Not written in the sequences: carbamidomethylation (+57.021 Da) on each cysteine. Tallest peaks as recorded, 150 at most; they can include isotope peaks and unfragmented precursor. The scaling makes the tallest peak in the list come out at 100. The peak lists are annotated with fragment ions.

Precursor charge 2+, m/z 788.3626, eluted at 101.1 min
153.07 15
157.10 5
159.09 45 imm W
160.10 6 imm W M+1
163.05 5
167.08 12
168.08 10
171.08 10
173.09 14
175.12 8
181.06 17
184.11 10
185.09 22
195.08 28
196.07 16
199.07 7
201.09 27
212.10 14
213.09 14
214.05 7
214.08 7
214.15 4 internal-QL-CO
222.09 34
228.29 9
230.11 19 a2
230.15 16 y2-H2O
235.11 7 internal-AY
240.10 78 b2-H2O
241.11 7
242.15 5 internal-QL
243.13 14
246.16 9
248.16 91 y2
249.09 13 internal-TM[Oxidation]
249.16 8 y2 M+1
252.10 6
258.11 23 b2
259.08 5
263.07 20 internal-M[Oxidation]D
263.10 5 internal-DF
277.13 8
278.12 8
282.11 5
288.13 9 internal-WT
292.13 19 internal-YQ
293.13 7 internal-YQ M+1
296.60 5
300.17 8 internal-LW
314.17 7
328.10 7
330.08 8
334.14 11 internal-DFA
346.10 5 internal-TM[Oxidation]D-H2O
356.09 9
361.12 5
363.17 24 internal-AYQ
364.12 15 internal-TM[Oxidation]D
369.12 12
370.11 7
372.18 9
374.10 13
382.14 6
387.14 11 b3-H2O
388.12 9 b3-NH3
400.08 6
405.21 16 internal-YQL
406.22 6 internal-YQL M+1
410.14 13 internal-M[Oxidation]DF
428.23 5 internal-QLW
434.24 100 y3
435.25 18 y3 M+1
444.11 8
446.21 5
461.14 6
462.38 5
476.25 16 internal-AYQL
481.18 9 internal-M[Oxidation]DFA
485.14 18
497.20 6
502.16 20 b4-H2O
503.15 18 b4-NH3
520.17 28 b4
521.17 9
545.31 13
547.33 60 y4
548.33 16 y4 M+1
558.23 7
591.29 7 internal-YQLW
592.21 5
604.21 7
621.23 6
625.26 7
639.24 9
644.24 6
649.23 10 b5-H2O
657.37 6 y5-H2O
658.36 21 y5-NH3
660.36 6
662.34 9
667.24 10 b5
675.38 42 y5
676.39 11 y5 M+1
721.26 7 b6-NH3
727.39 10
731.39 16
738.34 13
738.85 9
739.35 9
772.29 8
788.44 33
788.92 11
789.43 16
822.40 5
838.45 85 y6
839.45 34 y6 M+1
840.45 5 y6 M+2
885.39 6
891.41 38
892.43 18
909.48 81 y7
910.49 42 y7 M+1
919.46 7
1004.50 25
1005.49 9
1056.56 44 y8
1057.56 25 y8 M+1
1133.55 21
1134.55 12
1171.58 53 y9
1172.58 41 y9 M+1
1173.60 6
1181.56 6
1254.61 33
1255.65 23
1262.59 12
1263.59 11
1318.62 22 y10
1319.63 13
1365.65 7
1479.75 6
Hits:
1. [Acetyl]-NTM[Oxidation]DFAYQLWTK: moderate

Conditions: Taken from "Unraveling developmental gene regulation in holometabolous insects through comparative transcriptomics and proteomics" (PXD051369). Species: Bombyx mori. The sample: material: whole animal; time: pupa, day 3 post-pupation; stage: pupa. Enzyme: trypsin. The mass spectrometer used was Orbitrap Exploris 480, with HCD as the fragmentation method.